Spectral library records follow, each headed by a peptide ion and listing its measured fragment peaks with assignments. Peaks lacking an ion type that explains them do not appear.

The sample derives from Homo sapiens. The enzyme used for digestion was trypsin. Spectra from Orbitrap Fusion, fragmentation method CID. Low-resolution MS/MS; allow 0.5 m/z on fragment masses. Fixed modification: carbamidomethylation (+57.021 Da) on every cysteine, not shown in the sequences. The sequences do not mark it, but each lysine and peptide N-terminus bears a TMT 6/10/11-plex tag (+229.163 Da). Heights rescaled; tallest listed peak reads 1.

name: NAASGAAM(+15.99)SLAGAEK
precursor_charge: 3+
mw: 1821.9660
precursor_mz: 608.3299
376.43;0.167 = y1
486.31;0.044 = b3
495.04;0.108 = b9-H2O++
504.01;0.099 = b9++
505.40;0.238 = y2
506.48;0.049 = y2 isotope
551.52;0.428 = b10-H2O++
560.63;0.207 = b10++
576.41;1.000 = y3
586.98;0.515 = b11-H2O++
596.11;0.455 = b11++
624.52;0.273 = b12++
633.67;0.345 = y4
659.99;0.367 = b13++
701.35;0.031 = b6
704.39;0.197 = y5
724.50;0.121 = b14++
772.53;0.028 = b7
Confidence: 0.99

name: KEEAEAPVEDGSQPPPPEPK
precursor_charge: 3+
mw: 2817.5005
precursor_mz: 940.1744
398.95;0.207 = y5++
447.51;0.108 = y6++
473.34;0.173 = y2
474.31;0.043 = y2 isotope
496.03;0.761 = y7++
559.28;0.033 = a1
657.01;0.031 = b8++
721.50;0.063 = b9++
779.13;0.270 = b10++
796.34;0.173 = y5
797.40;0.059 = y5 isotope
807.51;0.044 = b11++
841.94;0.043 = b12-H2O++
850.64;0.065 = b12++
893.34;0.235 = y6
906.19;0.579 = b13-H2O++ or b13-NH3++
915.37;1.000 = b13++
990.30;0.622 = y7
1011.92;0.032 = b15++
1173.59;0.086 = b18++
1262.43;0.030 = y10
1828.69;0.225 = b13
1829.67;0.247 = b13 isotope
Confidence: 0.99